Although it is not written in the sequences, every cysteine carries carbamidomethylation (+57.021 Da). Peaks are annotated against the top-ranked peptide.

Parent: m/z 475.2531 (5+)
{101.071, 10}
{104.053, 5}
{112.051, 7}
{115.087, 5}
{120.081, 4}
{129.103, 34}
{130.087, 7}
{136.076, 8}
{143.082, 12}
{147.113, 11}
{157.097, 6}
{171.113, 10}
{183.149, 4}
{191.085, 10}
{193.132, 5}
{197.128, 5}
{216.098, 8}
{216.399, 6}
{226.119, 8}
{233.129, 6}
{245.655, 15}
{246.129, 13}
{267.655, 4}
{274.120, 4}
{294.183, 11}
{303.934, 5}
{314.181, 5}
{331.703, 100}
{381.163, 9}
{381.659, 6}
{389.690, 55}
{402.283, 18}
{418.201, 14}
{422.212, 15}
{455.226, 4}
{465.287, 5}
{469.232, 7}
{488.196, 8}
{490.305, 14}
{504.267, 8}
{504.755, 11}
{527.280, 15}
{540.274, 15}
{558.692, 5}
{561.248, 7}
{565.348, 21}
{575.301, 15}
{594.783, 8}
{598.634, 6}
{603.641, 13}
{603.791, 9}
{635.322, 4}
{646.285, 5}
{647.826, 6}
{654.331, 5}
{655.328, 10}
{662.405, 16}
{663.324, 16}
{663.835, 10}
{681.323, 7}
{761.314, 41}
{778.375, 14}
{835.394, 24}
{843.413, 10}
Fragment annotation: imm Q 101.071 | imm F 120.081 | y1-H2O 129.103 | y1-NH3 130.087 | y1 147.113 | y3++ 197.128 | y4++ 245.655 | y2 294.183 | b3 314.181 | y4 490.305 | b11-NH3++ 527.280
Candidate: KGQVGATGNEKRPESQGSAPVFK
Confidence in the match: 0.60
Competing matches: none in contention
Precursor neutral mass: 2371.229 Da

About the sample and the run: Sample origin: Mus musculus. Conditions of this sample: genotype: wild type; health: healthy. The peptides result from digestion with trypsin. Spectra from Q Exactive HF-X, fragmentation method HCD.